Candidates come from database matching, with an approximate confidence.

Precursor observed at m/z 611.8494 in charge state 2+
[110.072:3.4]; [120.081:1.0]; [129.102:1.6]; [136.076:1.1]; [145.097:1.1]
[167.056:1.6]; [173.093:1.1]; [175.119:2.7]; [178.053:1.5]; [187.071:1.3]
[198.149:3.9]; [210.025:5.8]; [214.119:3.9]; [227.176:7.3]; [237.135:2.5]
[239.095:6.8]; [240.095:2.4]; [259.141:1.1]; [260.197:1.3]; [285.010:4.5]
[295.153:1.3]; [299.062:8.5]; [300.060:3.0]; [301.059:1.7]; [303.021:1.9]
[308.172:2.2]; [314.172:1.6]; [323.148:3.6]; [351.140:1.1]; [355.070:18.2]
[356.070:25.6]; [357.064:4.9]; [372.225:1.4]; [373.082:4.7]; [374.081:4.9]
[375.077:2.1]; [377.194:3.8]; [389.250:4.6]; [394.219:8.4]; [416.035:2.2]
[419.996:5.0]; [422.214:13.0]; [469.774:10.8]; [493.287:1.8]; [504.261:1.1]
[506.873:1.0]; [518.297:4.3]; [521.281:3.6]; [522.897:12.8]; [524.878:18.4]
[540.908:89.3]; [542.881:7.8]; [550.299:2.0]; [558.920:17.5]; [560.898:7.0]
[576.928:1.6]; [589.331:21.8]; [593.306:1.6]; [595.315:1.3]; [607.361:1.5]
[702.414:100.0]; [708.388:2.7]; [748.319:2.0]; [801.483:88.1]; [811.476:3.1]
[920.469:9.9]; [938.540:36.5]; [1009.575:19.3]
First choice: VNAHVLAELTR
Probability correct: 0.99
Lower-ranked matches: none close
Chemical formula: C53H91N17O16
Calculated monoisotopic mass: 1221.6830 Da
Mass error: +1.0 ppm
Matched intensity: 52%
Bond coverage: 8 of 10
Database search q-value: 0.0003
Source protein: Long-chain-fatty-acid--CoA ligase (CHLRE_13g566650v5, A0A2K3CZB8)
Observed mass: 1221.684 Da
Residues the ladder does not order: V1-N2, L9-T10
Marked peaks: 110.07 is imm. H; 175.12 is y1; 214.12 is b2; 237.14 is internal HV; 259.14 is y2-NH3; 308.17 is internal AHV; 314.17 is internal LAE; 323.15 is internal NAH; 372.23 is y3-NH3; 389.25 is y3; 394.22 is a4; 422.21 is b4; 469.77 is y8++; 493.29 is a5; 504.26 is b5-NH3; 518.30 is y4; 521.28 is b5; 589.33 is y5; 702.41 is y6; 801.48 is y7; 938.54 is y8; 1009.58 is y9

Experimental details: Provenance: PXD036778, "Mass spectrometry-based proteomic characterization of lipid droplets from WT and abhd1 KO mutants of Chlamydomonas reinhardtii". Species of origin: Chlamydomonas reinhardtii. Recorded for this sample: material: isolated lipid droplets; treatment: nitrogen starvation; genotype: wild type. The digest was prepared with trypsin. Mass spectrometer used: Q Exactive HF.